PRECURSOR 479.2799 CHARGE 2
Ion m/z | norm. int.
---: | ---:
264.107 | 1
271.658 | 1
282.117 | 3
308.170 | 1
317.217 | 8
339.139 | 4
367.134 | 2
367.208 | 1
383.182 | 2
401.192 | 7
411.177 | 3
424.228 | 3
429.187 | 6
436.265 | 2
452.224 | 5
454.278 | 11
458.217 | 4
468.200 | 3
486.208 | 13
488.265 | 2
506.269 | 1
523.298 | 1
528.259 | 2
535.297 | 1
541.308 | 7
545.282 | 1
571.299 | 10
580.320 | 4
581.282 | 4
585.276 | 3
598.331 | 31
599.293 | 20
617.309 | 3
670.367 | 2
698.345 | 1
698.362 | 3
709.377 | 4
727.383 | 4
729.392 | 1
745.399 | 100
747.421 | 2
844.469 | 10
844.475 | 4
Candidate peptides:
  LVFGSHGLK - confident, 99%
Modified residues: none
Formula: C45H72N12O11
Theoretical neutral mass: 956.5444 Da
Precursor mass error: +0.9 ppm
Intensity explained: 65%
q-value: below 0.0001
Protein match: NAD(P)H-quinone reductase (CCNA_00279, A0A0H3C375)
Residues: 142-150
Observed mass: 956.545 Da
Order not shown by the fragments: L8-K9
Annotated peaks:
| m/z | ion |
|---|---|
| 317.217 | y3 |
| 454.278 | y4 |
| 541.308 | y5 |
| 598.331 | y6 |
| 745.399 | y7 |
| 844.469 | y8 |
| 698.362 | b7 |
| 436.265 | y4-H2O |
| 523.298 | y5-H2O |
| 580.320 | y6-H2O |
| 727.383 | y7-H2O |
| 670.367 | a7 |
| 264.107 | internal-GSH-H2O |
| 282.117 | internal-GSH |
| 308.170 | internal-HGL |
| 339.139 | internal-GSHG |
| 429.187 | internal-FGSH |

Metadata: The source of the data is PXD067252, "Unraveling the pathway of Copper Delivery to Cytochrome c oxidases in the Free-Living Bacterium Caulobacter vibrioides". This one is from Caulobacter vibrioides NA1000. The protease used was trypsin. MS used: timsTOF Pro.